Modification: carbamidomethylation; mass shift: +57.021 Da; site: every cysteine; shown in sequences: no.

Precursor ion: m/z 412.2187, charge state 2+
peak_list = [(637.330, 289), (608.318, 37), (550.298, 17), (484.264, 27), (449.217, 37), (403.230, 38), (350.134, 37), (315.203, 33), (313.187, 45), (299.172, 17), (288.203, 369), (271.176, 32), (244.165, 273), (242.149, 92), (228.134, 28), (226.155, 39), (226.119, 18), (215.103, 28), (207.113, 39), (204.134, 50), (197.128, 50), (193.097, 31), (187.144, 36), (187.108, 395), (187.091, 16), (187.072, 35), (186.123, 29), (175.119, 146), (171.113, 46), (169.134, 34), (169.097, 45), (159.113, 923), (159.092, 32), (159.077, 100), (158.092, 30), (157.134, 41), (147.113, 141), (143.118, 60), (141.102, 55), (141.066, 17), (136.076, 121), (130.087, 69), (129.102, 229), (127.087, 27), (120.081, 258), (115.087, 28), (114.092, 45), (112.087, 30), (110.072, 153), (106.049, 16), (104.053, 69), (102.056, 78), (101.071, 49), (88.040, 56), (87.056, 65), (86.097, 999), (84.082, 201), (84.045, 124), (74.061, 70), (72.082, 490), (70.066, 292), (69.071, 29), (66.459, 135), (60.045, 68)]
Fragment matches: 175.119 -> y1 +R | 288.203 -> y2 +L | 403.230 -> y3 +D | 550.298 -> y4 +F | 637.330 -> y5 +S | 187.108 -> b2 +SV | 158.092 -> y1-17 | 271.176 -> y2-17 | 169.097 -> b2-18 | 60.045 -> a1 | 159.113 -> a2 | 350.134 -> internal-SFD | 72.082 -> Imm-V | 86.097 -> Imm-L/I | 88.040 -> Imm-D | 112.087 -> Imm-R-17 | 120.081 -> Imm-F
Interpretation: SVSFDLR (prob. 99%)
Mods: none
Molecular formula: C36H58N10O12
Theoretical neutral mass: 822.4236 Da
Precursor error: -0.9 ppm
Backbone bonds with an ion: 5 of 6
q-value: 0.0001
Species: Myxococcus xanthus
Precursor neutral mass: 822.423 Da
Stretches of unproven order: S1-V2

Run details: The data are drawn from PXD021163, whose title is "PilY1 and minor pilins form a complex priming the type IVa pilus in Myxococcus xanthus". The sample comes from Myxococcus xanthus DK 1622. The sample: strain: DK1622 derivative. Digested with trypsin. Analysis was carried out on Q Exactive.